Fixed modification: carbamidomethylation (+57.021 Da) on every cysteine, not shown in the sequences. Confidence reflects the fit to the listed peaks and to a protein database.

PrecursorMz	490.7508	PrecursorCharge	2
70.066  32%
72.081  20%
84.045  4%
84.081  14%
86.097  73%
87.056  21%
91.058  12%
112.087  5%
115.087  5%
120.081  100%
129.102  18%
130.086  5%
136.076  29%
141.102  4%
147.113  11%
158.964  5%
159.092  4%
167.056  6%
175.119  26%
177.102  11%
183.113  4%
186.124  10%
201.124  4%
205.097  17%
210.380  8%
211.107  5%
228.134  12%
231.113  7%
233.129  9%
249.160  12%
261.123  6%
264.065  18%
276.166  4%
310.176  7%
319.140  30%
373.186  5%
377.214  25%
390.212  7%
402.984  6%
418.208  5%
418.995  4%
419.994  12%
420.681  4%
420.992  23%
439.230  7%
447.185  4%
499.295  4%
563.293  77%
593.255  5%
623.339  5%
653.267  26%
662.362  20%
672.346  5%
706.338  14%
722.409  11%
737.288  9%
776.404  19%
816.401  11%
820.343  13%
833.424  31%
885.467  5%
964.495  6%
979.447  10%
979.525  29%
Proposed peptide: FGNVWTTR (secure, 99%)
Theoretical neutral mass: 979.4876 Da | Bonds covered: 7 of 7 | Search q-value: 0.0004 | Neutral mass: 979.487 Da | Order taken from the database: none
Annotation:
72.08: imm. V
87.06: imm. N
112.09: imm. R-NH3
120.08: imm. F
159.09: imm. W
175.12: y1
177.10: a2
205.10: b2
276.17: y2
319.14: b3
377.21: y3
390.21: a4
418.21: b4
563.29: y4
662.36: y5
776.40: y6
816.40: y7-NH3
833.42: y7

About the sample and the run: The biological material was derived from Nitrososphaera viennensis EN76. Membrane fractions were isolated by ultracentrifugation, solubilised with DDM and separated by 3-12% BN-PAGE or 15% SDS-Tricine-PAGE. Gel bands were reduced, alkylated and digested with trypsin, chymotrypsin or GluC, then desalted on C18 StageTips. Analysis by nanoLC-MS/MS on a Q Exactive HF-X with HCD. Sample details: strain: EN76; material: membrane fraction; medium: freshwater medium with ammonium chloride and pyruvate; setting: continuous bioreactor culture; extract: n-dodecyl-beta-D-maltoside solubilised membrane proteins, gel bands. Proteolysis: trypsin. Fragment peaks have been charge-reduced to 1+ wherever their charge could be determined.